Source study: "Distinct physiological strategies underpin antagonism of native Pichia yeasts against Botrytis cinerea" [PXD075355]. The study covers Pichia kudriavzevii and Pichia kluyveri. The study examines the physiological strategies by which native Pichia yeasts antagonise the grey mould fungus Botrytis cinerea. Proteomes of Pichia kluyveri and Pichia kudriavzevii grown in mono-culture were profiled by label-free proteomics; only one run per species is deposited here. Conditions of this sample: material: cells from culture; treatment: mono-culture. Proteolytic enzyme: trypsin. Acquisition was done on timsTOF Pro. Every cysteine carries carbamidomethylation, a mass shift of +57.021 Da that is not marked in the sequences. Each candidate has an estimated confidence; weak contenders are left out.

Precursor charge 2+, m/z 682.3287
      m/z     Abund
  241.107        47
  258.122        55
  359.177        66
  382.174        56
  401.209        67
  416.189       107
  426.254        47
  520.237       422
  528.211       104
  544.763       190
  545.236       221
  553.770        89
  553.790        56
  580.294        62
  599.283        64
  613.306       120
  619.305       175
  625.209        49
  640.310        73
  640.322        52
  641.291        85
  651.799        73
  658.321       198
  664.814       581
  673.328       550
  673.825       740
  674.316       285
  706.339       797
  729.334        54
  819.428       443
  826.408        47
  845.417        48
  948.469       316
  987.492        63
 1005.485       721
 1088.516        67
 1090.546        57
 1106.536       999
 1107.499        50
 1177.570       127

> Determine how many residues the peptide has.
13 amino acid residues.

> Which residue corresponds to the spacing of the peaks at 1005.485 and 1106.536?
They sit 101.051 apart, and that matches threonine (T) (residue mass 101.048).

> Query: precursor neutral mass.
1362.643 Da. Working: subtract the proton mass 1.00728 from the m/z, then multiply by 2.

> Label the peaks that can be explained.
y5+	520.24
y6+	619.31
y7+	706.34
y8+	819.43
y9+	948.47
y10+	1005.49
y11+	1106.54
y11++	553.77
y12+	1177.57
b2+	258.12
b3+	359.18
b4+	416.19
b5+	545.24
b6+	658.32
y8-H2O++	401.21
y11-H2O+	1088.52
y11-H2O++	544.76
b6-H2O+	640.31
b8-H2O+	826.41
parent-H2O++	673.33
parent-H2O++ isotope	673.83

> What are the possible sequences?
WATGELSVGNSDK (99%)

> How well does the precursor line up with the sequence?
Computed m/z 682.3281, giving +0.9 ppm error.